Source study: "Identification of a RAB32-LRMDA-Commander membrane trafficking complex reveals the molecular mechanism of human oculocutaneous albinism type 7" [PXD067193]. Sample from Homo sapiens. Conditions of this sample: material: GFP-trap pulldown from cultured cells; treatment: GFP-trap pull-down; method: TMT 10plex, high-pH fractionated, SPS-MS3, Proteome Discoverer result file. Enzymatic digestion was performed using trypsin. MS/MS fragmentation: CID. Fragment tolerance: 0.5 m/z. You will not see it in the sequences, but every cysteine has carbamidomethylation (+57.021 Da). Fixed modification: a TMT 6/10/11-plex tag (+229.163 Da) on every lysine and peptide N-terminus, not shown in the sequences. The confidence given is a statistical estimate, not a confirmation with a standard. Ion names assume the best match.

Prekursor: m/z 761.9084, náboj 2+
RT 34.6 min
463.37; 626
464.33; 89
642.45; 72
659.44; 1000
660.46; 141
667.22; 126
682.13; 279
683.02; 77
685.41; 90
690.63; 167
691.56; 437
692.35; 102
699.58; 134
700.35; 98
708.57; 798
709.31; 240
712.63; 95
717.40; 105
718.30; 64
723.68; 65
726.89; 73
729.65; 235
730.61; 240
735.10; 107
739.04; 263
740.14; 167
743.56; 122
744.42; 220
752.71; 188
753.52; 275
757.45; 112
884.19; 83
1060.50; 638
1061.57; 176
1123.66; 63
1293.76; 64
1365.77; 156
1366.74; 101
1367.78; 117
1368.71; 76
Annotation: 463.37 y2 +SK, 1123.66 y8, 642.45 b4, 757.45 b5 +D, 1060.50 b8 +STD, 464.33 y2 isotope, 1061.57 b8 isotope
Best match: GLNQDSTDSK
Reliability: strong
PTMs: only the fixed ones; Elemental formula: C57[13C]8H109N15[15N]2O24; Calculated mass: 1521.8040 Da; Bonds covered: 4 of 9; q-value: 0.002; Taxon: Homo sapiens; Observed mass: 1521.802 Da